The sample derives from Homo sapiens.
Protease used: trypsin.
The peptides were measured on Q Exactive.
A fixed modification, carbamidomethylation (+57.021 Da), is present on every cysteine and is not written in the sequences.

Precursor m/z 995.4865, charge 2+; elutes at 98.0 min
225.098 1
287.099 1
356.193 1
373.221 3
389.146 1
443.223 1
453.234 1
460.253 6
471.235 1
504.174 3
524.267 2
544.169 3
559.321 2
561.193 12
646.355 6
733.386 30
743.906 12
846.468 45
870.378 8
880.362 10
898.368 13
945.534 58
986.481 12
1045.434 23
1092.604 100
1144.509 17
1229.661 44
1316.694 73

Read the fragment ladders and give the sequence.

For the precursor at m/z 995.4865 in charge state 2+, the neutral mass is 1988.958 Da.

From a start of water plus a proton (19.018), the y ions read from the C-terminal end:
y(n) 373.221: +354.203 = residues left unassigned
y(n) 460.253: +87.032 = S
y(n) 559.321: +99.068 = V
y(n) 646.355: +87.034 = S
y(n) 733.386: +87.031 = S
y(n) 846.468: +113.082 = L/I
y(n) 945.534: +99.066 = V
y(n) 1092.604: +147.070 = F
y(n) 1229.661: +137.057 = H
y(n) 1316.694: +87.033 = S
Taking the last y ion from MH+ leaves 673.27 = residues left unassigned

The b ladder begins at 1.007 (a proton) and is read from the N-terminus:
b(n) 389.146: +388.139 = residues left unassigned
b(n) 504.174: +115.028 = D
b(n) 561.193: +57.019 = G
b(n) 898.368: +337.175 = residues left unassigned
b(n) 1045.434: +147.066 = F
b(n) 1144.509: +99.075 = V

Across the two ladders, b 561.193 to the complement of y 1316.694: 113.09 = L/I

Reading, N- to C-terminus: [388.139 Da]DGLSHFVLSSVS[354.203 Da] (unresolved stretches are given as masses). Mass does not tell L from I, so L stands for either.

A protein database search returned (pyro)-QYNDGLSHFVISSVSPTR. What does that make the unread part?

Gap 388.139 -> (pyro)-QYN (388.138)
Gap 354.203 -> PTR (354.202)
Calculated mass 1988.959 Da; observed 1988.958 Da.

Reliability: very strong
Assignments: y10 (1092.60) | y12 (1316.69) | y9 (945.53) | y8 (846.47) | y11 (1229.66) | y7 (733.39) | b9 (1045.43) | b10 (1144.51) | b8 (898.37) | b5 (561.19) | p-H2O(2+) (986.48) | y14(2+) (743.91) | b8-H2O (880.36) | a8 (870.38) | y6 (646.36) | y4 (460.25) | b5-NH3 (544.17) | y3 (373.22) | b4 (504.17) | y5 (559.32) | y3-NH3 (356.19) | int(NDG) (287.10) | y4-NH3 (443.22) | int(SHFV) (471.24) | b3 (389.15) | int(SH) (225.10)